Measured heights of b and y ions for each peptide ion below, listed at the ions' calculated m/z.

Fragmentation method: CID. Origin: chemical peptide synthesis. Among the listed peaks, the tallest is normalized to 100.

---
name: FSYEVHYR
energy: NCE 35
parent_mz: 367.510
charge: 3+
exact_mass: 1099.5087
MZ: [235.108,238.124,287.658,338.182,352.180,433.711,475.241,477.227,527.214,574.310,703.352]
relInt: [13,2,12,3,3,100,3,98,2,5,2]
ion: ["b2","y3²⁺","y4²⁺","y2","y5²⁺","y6²⁺","y3","y7²⁺","b4","y4","y5"]

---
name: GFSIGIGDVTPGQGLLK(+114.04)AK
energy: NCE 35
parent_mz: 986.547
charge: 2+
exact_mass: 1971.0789
MZ: [460.288,462.235,513.309,573.372,575.319,686.456,699.391,743.477,747.367,755.933,784.444,840.986,846.436,871.536,884.502,913.494,928.557,947.483,1025.610,1126.658,1225.726,1229.616,1340.753,1397.775,1399.722,1510.859,1512.806,1567.880,1754.944]
relInt: [7,2,2,5,3,1,2,11,6,2,7,4,6,1,4,2,6,11,100,46,14,3,10,35,6,3,3,7,3]
ion: ["y3","b5","y9²⁺","y4","b6","y5","y13²⁺","y6","b8","y14²⁺","y15²⁺","y16²⁺","b9","y7","y17²⁺","b18²⁺","y8","b10","y9","y10","y11","b13","y12","y13","b15","y14","b16","y15","b17"]

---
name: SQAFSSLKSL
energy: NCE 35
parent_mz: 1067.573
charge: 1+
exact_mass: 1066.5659
MZ: [347.229,434.203,460.313,521.235,547.345,608.267,634.377,721.352,781.445,849.446,852.483,936.479]
relInt: [4,5,5,6,7,6,12,31,9,16,15,100]
ion: ["y3","b4","y4","b5","y5","b6","y6","b7","y7","b8","y8","b9"]

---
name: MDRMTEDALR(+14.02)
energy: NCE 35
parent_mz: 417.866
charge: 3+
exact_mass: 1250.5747
MZ: [187.132,189.135,244.645,247.075,302.219,309.166,318.136,359.690,373.256,382.657,403.176,440.170,475.689,488.283,503.261,532.231,534.216,560.774,617.325,635.264,718.373,764.307]
relInt: [2,19,5,3,21,4,6,6,27,29,6,19,5,45,19,1,4,100,13,7,2,4]
ion: ["y3²⁺","y1","y4²⁺","b2","y2","y5²⁺","b5²⁺","y6²⁺","y3","b6²⁺","b3","b7²⁺","b8²⁺","y4","y8²⁺","b9²⁺","b4","y9²⁺","y5","b5","y6","b6"]